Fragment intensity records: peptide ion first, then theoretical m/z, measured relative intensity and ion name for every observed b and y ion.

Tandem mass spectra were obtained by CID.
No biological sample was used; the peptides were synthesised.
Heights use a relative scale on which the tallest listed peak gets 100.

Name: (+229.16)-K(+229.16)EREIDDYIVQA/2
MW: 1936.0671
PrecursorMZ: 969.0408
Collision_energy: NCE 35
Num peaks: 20
587.428 4 b1
593.329 2 y5
615.366 55 b6²⁺
672.880 100 b7²⁺
716.471 7 b2
754.411 47 b8²⁺
810.953 56 b9²⁺
860.488 53 b10²⁺
872.572 2 b3
924.517 59 b11²⁺
936.467 24 y8
1001.614 3 b4
1114.698 2 b5
1221.611 5 y10
1229.725 15 b6
1344.752 15 b7
1350.654 2 y11
1507.816 4 b8
1620.900 7 b9
1719.968 8 b10

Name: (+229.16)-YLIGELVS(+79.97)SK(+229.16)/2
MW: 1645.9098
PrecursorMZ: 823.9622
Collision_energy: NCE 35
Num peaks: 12
376.276 3 y1
393.234 2 b1
463.308 4 y2
506.318 2 b2
619.402 4 b3
676.423 2 b4
729.375 100 y4
805.466 8 b5
918.550 2 b6
1017.618 2 b7
1028.523 2 y7
1141.607 1 y8

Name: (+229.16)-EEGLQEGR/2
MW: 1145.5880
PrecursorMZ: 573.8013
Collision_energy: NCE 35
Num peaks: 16
175.119 8 y1
232.140 60 y2
245.124 2 y4²⁺
330.177 2 y6²⁺
359.213 22 b1
361.183 5 y3
488.255 40 b2
489.242 10 y4
545.277 29 b3
602.326 4 y5
658.361 38 b4
659.347 58 y6
786.419 53 b5
788.390 28 y7
915.462 100 b6
972.484 22 b7

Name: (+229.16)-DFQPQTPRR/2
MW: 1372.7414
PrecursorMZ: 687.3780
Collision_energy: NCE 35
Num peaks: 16
345.197 33 b1
377.720 8 y6²⁺
428.273 3 y3
492.266 6 b2
515.283 100 y8²⁺
529.320 4 y4
600.322 28 b8²⁺
620.324 26 b3
657.379 60 y5
754.432 15 y6
845.435 5 b5
882.490 2 y7
946.483 9 b6
1029.559 27 y8
1043.536 1 b7
1199.637 53 b8

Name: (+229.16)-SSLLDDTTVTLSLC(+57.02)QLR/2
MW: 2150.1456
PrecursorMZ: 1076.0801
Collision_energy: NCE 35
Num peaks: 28
404.234 15 b2
517.318 30 b3
545.308 5 y9²⁺
576.292 10 y4
630.402 30 b4
689.376 15 y5
745.429 95 b5
776.408 35 y6
860.456 100 b6
874.467 10 y15²⁺
889.492 35 y7
917.983 5 y16²⁺
961.504 25 b7
990.540 65 y8
1062.552 15 b8
1089.609 15 y9
1161.620 30 b9
1190.656 15 y10
1262.668 10 b10
1291.704 100 y11
1375.752 10 b11
1406.731 80 y12
1462.784 10 b12
1521.758 45 y13
1634.842 15 y14
1747.926 5 y15
1834.958 5 y16
1977.041 5 b16

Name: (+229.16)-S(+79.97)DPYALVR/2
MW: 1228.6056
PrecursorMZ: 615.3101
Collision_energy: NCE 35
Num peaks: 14
175.119 2 y1
229.658 15 y4²⁺
274.187 1 y2
387.271 3 y3
397.169 5 b1
458.309 3 y4
512.195 49 b2
609.248 1 b3
718.425 100 y6
772.312 4 b4
833.452 7 y7
843.349 9 b5
956.433 6 b6
1055.501 8 b7

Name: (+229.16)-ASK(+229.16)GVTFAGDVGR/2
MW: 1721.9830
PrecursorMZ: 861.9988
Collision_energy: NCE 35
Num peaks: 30
301.207 3 b1
331.209 60 y3
446.236 2 y4
501.821 3 b6²⁺
503.257 4 y5
574.294 5 y6
575.355 11 b7²⁺
610.874 6 b8²⁺
639.385 4 b9²⁺
668.383 1 y11²⁺
696.898 54 b10²⁺
711.899 16 y12²⁺
721.363 10 y7
745.497 13 b3
746.432 13 b11²⁺
774.943 11 b12²⁺
802.519 8 b4
822.410 12 y8
901.587 11 b5
921.479 2 y9
978.500 14 y10
1002.635 8 b6
1149.703 7 b7
1220.740 6 b8
1277.762 2 b9
1335.758 2 y11
1392.789 100 b10
1422.790 7 y12
1491.857 2 b11
1548.879 7 b12

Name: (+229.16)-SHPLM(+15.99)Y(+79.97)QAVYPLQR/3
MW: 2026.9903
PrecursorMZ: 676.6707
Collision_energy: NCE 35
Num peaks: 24
303.178 2 y2
317.202 1 b1
332.703 2 b4²⁺
388.227 1 y6²⁺
406.220 7 b5²⁺
416.262 2 y3
423.745 10 y7²⁺
454.261 19 b2
513.314 38 y4
527.735 6 b6²⁺
591.764 32 b7²⁺
609.289 2 y9²⁺
627.283 100 b8²⁺
664.398 16 b4
758.349 11 b10²⁺
775.446 22 y6
787.875 17 y12²⁺
811.433 3 b5
846.483 16 y7
863.417 1 b12²⁺
927.447 6 b13²⁺
974.542 3 y8
1182.522 3 b7
1217.571 2 y9

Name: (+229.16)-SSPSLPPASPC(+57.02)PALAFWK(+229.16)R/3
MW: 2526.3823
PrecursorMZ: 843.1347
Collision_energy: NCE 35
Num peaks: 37
317.202 3 b1
404.234 6 b2
433.266 2 y4²⁺
468.784 1 y5²⁺
501.287 1 b3
525.327 1 y6²⁺
532.377 1 y2
588.319 14 b4
609.371 12 y8²⁺
689.387 3 y9²⁺
701.403 44 b5
718.456 8 y3
737.913 29 y10²⁺
781.429 14 y11²⁺
798.456 9 b6
816.948 8 y12²⁺
865.525 14 y4
895.509 1 b7
914.000 100 y14²⁺
936.562 9 y5
966.546 6 b8
970.543 6 y15²⁺
1014.059 4 y16²⁺
1049.646 4 y6
1053.578 12 b9
1062.585 17 y17²⁺
1106.101 4 y18²⁺
1120.683 2 y7
1150.631 3 b10
1177.143 8 b18²⁺
1217.736 11 y8
1310.661 3 b11
1377.766 2 y9
1474.819 9 y10
1561.851 1 y11
1729.941 1 y13
1826.994 2 y14

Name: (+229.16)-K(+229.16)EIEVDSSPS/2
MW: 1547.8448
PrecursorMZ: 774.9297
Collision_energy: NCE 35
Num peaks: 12
529.337 9 b5²⁺
587.428 100 b1
630.366 25 b7²⁺
673.882 76 b8²⁺
716.471 4 b2
722.408 5 b9²⁺
829.555 2 b3
958.597 4 b4
1057.666 4 b5
1172.693 4 b6
1259.725 3 b7
1346.757 11 b8

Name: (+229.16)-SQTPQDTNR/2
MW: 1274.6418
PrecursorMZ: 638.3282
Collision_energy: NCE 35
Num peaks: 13
289.162 3 y2
317.202 5 b1
390.210 77 y3
445.261 9 b2
505.237 2 y4
546.308 34 b3
730.348 21 y6
771.420 11 b5
831.396 7 y7
886.447 100 b6
959.454 6 y8
987.494 7 b7
1101.537 12 b8